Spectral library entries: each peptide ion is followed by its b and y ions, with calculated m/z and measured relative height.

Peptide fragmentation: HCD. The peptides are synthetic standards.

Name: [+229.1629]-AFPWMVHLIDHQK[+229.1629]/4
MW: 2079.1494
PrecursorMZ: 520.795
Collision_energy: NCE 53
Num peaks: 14
301.207 74 b1
321.200 2 y3++
376.276 32 y1
378.714 2 y4++
448.276 100 b2
504.334 22 y2
545.328 8 b3
641.393 9 y3
731.408 15 b4
756.420 5 y4
862.448 9 b5
869.504 3 y5
961.517 3 b6
982.588 1 y6

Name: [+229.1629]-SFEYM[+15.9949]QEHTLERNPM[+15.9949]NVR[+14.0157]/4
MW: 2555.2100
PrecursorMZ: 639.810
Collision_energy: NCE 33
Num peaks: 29
189.135 20 y1
317.202 6 b1
323.671 18 y5++
402.246 9 y3
458.743 13 y7++
464.271 13 b2
466.242 48 y11+++
509.256 6 y12+++
523.264 14 y8++
549.281 6 y4
579.806 35 y9++
593.313 83 b3
600.954 4 y14+++
630.330 100 y10++
637.635 12 b13+++
646.334 14 y5
649.290 22 b8++
655.309 8 y15+++
698.859 94 y11++
747.346 7 y17+++
756.377 80 b4
757.012 8 b16+++
763.381 61 y12++
820.877 7 b11++
827.410 23 y13++
900.928 7 y14++
903.412 23 b5
1031.471 6 b6
1160.513 13 b7

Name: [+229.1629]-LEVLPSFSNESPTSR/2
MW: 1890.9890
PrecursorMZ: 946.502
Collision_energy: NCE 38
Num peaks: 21
175.119 17 y1
262.151 4 y2
343.254 34 b1
460.251 13 y4
472.297 100 b2
547.283 27 y5
571.365 63 b3
676.326 2 y6
684.449 37 b4
790.369 2 y7
868.534 3 b6
877.401 3 y8
1015.603 1 b7
1024.469 2 y9
1111.501 2 y10
1208.554 28 y11
1321.638 7 y12
1345.720 1 b10
1420.707 5 y13
1432.752 1 b11
1549.749 3 y14

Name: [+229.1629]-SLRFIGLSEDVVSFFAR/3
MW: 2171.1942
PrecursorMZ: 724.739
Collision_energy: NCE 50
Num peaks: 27
175.119 100 y1
246.156 16 y2
293.697 32 b3++
314.166 5 y5++
317.202 47 b1
367.232 5 b4++
393.224 12 y3
423.774 4 b5++
430.286 35 b2
452.284 8 b6++
508.826 5 b7++
540.293 10 y4
552.342 8 b8++
586.387 5 b3
616.864 9 b9++
627.325 16 y5
674.377 77 b10++
723.911 3 b11++
726.393 13 y6
733.456 3 b4
773.446 3 b12++
825.462 17 y7
903.561 5 b6
940.489 5 y8
1156.563 4 y10
1232.720 3 b9
1347.747 10 b10

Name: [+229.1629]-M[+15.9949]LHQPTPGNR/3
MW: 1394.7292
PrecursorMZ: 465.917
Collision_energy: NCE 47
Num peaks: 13
175.119 53 y1
222.122 10 y4++
289.162 6 y2
314.178 5 b3++
346.183 17 y3
377.206 85 b1
378.207 15 b4++
443.236 100 y4
490.290 46 b2
544.284 15 y5
627.349 12 b3
641.337 49 y6
769.395 4 y7

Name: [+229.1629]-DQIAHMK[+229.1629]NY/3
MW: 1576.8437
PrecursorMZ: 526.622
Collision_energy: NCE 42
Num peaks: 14
182.081 2 y1
345.197 23 b1
397.722 11 b5++
461.244 3 y5++
463.242 1 b6++
473.256 100 b2
586.340 68 b3
653.382 22 y3
657.377 84 b4
784.422 22 y4
794.436 6 b5
921.481 6 y5
925.476 1 b6
992.518 2 y6

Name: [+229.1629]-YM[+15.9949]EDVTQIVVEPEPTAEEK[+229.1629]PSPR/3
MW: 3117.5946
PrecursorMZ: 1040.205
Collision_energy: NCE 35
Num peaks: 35
175.119 6 y1
272.172 6 y2
393.234 11 b1
407.261 15 y5++
456.257 24 y4
471.782 7 y6++
540.269 9 b2
571.822 3 y8++
622.346 1 y9++
669.312 9 b3
670.872 67 y10++
783.920 54 y12++
784.339 35 b4
813.514 23 y5
848.441 8 y13++
883.407 56 b5
897.975 5 y14++
942.557 13 y6
947.510 4 y15++
984.455 29 b6
1071.600 7 y7
1112.513 71 b7
1142.637 11 y8
1225.597 25 b8
1243.684 9 y9
1324.666 17 b9
1340.737 66 y10
1423.734 4 b10
1469.780 10 y11
1552.777 5 b11
1566.833 100 y12
1695.875 20 y13
1778.872 3 b13
1794.943 15 y14
1894.012 7 y15

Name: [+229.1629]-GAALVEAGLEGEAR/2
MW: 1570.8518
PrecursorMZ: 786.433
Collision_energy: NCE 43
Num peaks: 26
175.119 65 y1
246.156 86 y2
287.192 38 b1
358.229 61 b2
375.199 4 y3
429.266 100 b3
432.220 56 y4
542.350 95 b4
561.263 8 y5
641.418 49 b5
674.347 4 y6
731.368 12 y7
770.461 40 b6
802.405 36 y8
841.498 15 b7
898.520 36 b8
931.448 14 y9
1011.604 4 b9
1030.516 14 y10
1140.646 3 b10
1143.600 11 y11
1197.668 2 b11
1214.638 9 y12
1285.675 5 y13
1326.710 2 b12
1397.747 4 b13

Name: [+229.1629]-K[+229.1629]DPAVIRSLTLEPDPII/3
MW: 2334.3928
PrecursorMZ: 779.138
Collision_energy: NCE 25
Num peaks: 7
342.239 47 y3
351.731 100 b2++
554.318 27 y5
827.027 20 b11++
891.548 73 b12++
997.588 100 b14++
1102.656 7 b16++

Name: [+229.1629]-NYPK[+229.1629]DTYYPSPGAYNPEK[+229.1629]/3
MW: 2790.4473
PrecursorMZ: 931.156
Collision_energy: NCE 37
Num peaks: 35
301.689 4 y3++
344.213 24 b1
376.276 39 y1
481.297 3 b4++
505.318 9 y2
507.276 20 b2
538.811 53 b5++
552.798 10 y8++
589.335 23 b6++
602.371 100 y3
644.840 1 y10++
670.866 41 b7++
716.414 30 y4
752.398 32 b8++
800.924 4 b9++
844.440 10 b10++
879.477 16 y5
921.477 9 b12++
950.514 5 y6
956.996 3 b13++
961.587 2 b4
1007.536 8 y7
1038.528 1 b14++
1076.614 14 b5
1095.549 2 b15++
1104.589 29 y8
1143.096 1 y16++
1144.075 2 b16++
1177.662 6 b6
1191.621 7 y9
1288.673 18 y10
1340.725 9 b7
1451.737 2 y11
1503.788 7 b8
1687.873 1 b10

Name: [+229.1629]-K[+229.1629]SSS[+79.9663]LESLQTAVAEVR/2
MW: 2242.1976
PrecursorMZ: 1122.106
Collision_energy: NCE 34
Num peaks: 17
175.119 64 y1
274.187 100 y2
403.230 9 y3
474.267 31 y4
573.336 19 y5
587.428 71 b1
644.373 15 y6
674.460 24 b2
745.420 17 y7
749.900 5 b9++
761.492 15 b3
835.942 8 b11++
873.479 12 y8
986.563 21 y9
1170.617 6 b6
1202.638 9 y11
1315.722 20 y12

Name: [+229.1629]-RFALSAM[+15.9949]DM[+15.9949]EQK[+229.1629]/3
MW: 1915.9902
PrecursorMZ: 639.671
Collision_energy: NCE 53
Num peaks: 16
193.639 38 b1++
252.671 3 y2++
267.173 13 b2++
302.692 33 b3++
359.234 17 b4++
376.276 100 y1
386.271 38 b1
402.750 50 b5++
438.269 18 b6++
504.334 35 y2
533.340 12 b2
604.377 22 b3
633.377 16 y3
717.461 10 b4
804.493 15 b5
875.530 9 b6